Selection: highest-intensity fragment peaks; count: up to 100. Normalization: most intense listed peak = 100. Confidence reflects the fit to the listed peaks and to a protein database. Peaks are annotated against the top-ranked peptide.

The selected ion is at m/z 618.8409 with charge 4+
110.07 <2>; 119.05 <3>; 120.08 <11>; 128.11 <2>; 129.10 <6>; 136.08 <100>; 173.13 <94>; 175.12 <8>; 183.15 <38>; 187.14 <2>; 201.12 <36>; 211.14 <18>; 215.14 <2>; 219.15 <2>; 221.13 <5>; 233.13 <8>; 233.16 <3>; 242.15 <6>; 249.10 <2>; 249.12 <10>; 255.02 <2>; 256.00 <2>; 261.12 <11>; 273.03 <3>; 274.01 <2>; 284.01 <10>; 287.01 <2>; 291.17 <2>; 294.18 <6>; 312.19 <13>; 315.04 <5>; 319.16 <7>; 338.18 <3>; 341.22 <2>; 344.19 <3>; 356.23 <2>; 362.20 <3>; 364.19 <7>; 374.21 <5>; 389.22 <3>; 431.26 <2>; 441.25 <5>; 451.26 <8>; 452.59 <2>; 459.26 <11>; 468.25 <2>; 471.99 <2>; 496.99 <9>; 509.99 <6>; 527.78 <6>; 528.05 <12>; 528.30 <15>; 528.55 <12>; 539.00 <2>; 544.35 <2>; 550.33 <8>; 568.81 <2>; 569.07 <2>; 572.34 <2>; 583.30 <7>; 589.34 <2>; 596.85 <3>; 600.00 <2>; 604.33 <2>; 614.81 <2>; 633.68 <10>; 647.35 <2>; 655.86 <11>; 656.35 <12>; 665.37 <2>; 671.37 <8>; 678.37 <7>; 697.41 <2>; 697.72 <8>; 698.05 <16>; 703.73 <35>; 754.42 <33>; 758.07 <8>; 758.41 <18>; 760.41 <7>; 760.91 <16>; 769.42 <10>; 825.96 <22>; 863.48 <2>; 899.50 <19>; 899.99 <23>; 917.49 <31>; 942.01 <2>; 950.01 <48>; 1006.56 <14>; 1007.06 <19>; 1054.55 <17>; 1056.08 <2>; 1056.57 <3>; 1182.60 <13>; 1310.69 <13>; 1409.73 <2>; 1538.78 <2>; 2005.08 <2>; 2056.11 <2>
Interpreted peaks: [(175.12, "y1"), (338.18, "y2"), (451.26, "y3"), (550.33, "y4"), (697.41, "y5"), (754.42, "y6"), (917.49, "y7"), (1054.55, "y8"), (527.78, "y8(2+)"), (1182.60, "y9"), (1310.69, "y10"), (655.86, "y10(2+)"), (769.42, "y12(2+)"), (825.96, "y13(2+)"), (899.50, "y14(2+)"), (600.00, "y14(3+)"), (950.01, "y15(2+)"), (633.68, "y15(3+)"), (1006.56, "y16(2+)"), (671.37, "y16(3+)"), (703.73, "y17(3+)"), (528.05, "y17(4+)"), (758.07, "y18(3+)"), (568.81, "y18(4+)"), (201.12, "b2"), (364.19, "b3"), (583.30, "y9-NH3(2+)"), (647.35, "y10-NH3(2+)"), (760.91, "y12-NH3(2+)"), (173.13, "a2"), (183.15, "internal-PL-CO"), (187.14, "internal-LT-CO"), (211.14, "internal-PL"), (215.14, "internal-LT"), (221.13, "internal-TF-CO"), (233.13, "internal-YP-CO"), (242.15, "internal-IQ"), (249.12, "internal-TF"), (261.12, "internal-YP"), (294.18, "internal-PLT-H2O"), (312.19, "internal-PLT"), (341.22, "internal-IQV"), (344.19, "internal-LTF-H2O"), (356.23, "internal-QVK"), (362.20, "internal-LTF"), (374.21, "internal-LYP"), (389.22, "internal-FIQ"), (459.26, "internal-PLTF"), (572.34, "internal-PLTFI"), (110.07, "imm(H)"), (120.08, "imm(F)"), (136.08, "imm(Y)"), (528.30, "y17(4+) 13C"), (528.55, "y17(4+) 13C2"), (656.35, "y10(2+) 13C"), (758.41, "y18(3+) 13C"), (899.99, "y14(2+) 13C"), (1007.06, "y16(2+) 13C")]
Best hit: SLYPLTFIQVKQHYGFVLYR (99%)
Modified residues: none; Calculated mass: 2471.3365 Da; Protein match: Beta-galactosidase (GLB1, P16278); Protein's organism: Homo sapiens; Observed mass: 2471.334 Da; Residues whose order the peaks leave open: S1-L2, Q9-V10

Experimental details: The material is from Homo sapiens. Peptides were generated by digestion with trypsin. Fragmentation by HCD.